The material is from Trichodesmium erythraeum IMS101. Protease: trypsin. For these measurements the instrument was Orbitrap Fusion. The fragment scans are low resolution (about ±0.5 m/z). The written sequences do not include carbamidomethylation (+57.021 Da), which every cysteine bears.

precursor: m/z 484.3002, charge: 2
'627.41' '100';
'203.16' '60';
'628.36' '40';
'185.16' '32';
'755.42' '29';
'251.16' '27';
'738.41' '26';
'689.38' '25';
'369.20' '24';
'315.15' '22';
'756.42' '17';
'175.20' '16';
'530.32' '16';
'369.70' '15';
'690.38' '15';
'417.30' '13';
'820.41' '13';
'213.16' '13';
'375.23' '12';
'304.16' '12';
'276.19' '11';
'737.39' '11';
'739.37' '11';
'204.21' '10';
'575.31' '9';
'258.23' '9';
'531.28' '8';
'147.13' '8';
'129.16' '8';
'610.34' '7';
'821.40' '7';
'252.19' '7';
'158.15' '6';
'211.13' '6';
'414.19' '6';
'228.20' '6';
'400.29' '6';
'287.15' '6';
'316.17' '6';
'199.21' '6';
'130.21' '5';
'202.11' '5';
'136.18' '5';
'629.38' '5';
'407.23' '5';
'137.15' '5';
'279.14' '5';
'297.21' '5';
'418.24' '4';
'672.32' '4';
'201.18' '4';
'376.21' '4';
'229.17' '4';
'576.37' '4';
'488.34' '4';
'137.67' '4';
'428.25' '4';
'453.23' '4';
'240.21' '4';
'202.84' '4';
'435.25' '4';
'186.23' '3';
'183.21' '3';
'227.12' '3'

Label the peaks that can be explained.
175.20 (y1+) | 304.16 (y2+) | 417.30 (y3+) | 530.32 (y4+) | 627.41 (y5+) | 755.42 (y6+) | 213.16 (b2+) | 158.15 (y1-NH3+) | 287.15 (y2-NH3+) | 400.29 (y3-NH3+) | 610.34 (y5-NH3+) | 737.39 (y6-H2O+) | 738.41 (y6-NH3+) | 185.16 (a2+) | 418.24 (y3+ 13C) | 628.36 (y5+ 13C) | 739.37 (y6-NH3+ 13C) | 756.42 (y6+ 13C)

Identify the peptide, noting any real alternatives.
LVQPLIER (0.99)

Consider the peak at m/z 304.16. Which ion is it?
m/z 304.16 is identified as y2+, representing the last 2 residues (ER), charge 1+.